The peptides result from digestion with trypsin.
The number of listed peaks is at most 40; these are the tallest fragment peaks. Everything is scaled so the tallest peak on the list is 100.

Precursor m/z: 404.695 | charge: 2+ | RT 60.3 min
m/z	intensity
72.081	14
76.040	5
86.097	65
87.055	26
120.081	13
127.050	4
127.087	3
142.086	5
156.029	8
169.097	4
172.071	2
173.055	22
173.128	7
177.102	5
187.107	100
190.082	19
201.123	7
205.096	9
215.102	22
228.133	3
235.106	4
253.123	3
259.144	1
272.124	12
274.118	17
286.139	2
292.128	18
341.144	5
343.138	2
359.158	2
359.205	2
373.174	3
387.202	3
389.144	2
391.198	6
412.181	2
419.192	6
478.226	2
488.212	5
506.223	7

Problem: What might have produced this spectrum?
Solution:
1. DVGFSLNG (99%)

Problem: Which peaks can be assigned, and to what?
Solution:
ion	m/z
V immonium	72.081
y1	76.040
L/I immonium	86.097
N immonium	87.055
F immonium	120.081
y2-H2O	172.071
y2-NH3	173.055
int. SL-CO	173.128
int. GF-CO	177.102
a2	187.107
y2	190.082
int. SL	201.123
int. GF	205.096
b2	215.102
int. LN	228.133
int. FS	235.106
b3	272.124
int. GFS-H2O	274.118
y3-NH3	286.139
int. GFS	292.128
y4-NH3	373.174
a4	391.198
b4	419.192
a5	478.226
b5-H2O	488.212
b5	506.223